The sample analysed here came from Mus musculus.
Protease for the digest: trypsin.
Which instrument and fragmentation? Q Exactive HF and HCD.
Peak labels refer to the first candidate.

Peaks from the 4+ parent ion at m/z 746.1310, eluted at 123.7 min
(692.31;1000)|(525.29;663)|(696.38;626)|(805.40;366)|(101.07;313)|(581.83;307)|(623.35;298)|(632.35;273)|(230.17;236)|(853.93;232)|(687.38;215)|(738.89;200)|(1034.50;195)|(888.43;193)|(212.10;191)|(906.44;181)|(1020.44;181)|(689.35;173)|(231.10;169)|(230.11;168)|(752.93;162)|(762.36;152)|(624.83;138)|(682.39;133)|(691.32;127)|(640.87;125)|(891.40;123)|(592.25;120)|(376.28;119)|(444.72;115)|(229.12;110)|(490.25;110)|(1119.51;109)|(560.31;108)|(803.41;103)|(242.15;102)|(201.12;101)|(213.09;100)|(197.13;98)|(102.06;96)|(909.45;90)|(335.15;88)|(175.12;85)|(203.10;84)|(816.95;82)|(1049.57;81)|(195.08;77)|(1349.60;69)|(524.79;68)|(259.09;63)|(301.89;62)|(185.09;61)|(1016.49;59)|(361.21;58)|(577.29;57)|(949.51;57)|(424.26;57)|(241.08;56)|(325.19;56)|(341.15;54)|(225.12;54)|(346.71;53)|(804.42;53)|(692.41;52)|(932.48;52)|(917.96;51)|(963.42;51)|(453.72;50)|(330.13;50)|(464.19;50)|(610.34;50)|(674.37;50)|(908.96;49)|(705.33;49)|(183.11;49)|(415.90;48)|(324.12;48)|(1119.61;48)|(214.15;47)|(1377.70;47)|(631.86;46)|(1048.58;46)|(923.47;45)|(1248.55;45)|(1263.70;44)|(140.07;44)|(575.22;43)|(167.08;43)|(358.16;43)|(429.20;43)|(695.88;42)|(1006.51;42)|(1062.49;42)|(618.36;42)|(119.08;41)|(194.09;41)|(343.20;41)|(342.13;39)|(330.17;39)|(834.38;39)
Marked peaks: 175.12: y1, 335.15: y2, 464.19: y3, 592.25: y4, 691.32: y5, 762.36: y6, 891.40: y7, 1020.44: y8, 1119.51: y9, 1248.55: y10, 1349.60: y11, 424.26: b3 2+, 1049.57: b5, 525.29: b5 2+, 581.83: b6 2+, 1263.70: b7, 632.35: b7 2+, 696.38: b8 2+, 752.93: b9 2+, 816.95: b10 2+, 575.22: y4-NH3, 623.35: b7-H2O 2+, 687.38: b8-H2O 2+, 325.19: internal-LTQ-H2O, 330.13: internal-EEA, 330.17: internal-DLT, 343.20: internal-LTQ, 358.16: internal-EVE, 429.20: internal-VEEA, 101.07: immonium Q, 102.06: immonium E, 230.17: intact tag
Sequence: [TMT6plex]-K[TMT6plex]MESDLTQLQTEVEEAVQEC[Carbamidomethyl]R
Assignment confidence: 0.99
Competing matches: none in contention
Modified residues: a TMT 6/10/11-plex tag on the N-terminus, a TMT 6/10/11-plex tag on K1 and carbamidomethylation on C20; Elemental formula: C118[13C]8H211N31[15N]2O45S2; Calculated monoisotopic mass: 2980.4887 Da; Error: +2.1 ppm; Explained intensity: 42%; Backbone bonds with an ion: 17 of 20; From protein: Myosin-6 (Myh6, Q02566); Precursor neutral mass: 2980.495 Da; Order not shown by the fragments: K1-E3, S4-D5